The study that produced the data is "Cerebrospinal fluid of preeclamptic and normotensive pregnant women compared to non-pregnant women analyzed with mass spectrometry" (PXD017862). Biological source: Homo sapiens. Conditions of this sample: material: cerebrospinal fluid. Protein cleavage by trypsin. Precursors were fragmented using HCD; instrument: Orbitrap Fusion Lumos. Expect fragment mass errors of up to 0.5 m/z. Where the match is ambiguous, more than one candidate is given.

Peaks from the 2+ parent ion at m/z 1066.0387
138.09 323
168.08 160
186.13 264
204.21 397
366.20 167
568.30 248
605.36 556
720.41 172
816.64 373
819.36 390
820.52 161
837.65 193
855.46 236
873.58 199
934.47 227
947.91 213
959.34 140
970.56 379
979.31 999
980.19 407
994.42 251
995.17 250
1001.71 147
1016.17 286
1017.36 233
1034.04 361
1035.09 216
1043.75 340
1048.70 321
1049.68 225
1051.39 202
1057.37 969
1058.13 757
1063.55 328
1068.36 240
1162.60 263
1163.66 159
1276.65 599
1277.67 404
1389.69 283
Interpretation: SSPLDNKLNVEDVDSTKNR (near certain)
PTMs: none
Chemical formula: C87H147N27O35
Calculated monoisotopic mass: 2130.0553 Da
Error: +3.5 ppm
Bond coverage: 9 of 18
From protein: Secretogranin-3 (SCG3, Q8WXD2)
Organism: Homo sapiens
Observed mass: 2130.063 Da
Residues whose order the peaks leave open: S1-D5, N6-K7, S15-R19
Interpreted peaks:
605.36,y5
720.41,y6
816.64,y14^2
819.36,y7
820.52,y7 iso1
855.46,b8
934.47,y8
979.31,y17^2 or b18^2
1057.37,precursor-H2O^2
1063.55,y9
1162.60,y10
1163.66,y10 iso1
1276.65,y11
1277.67,y11 iso1
1389.69,y12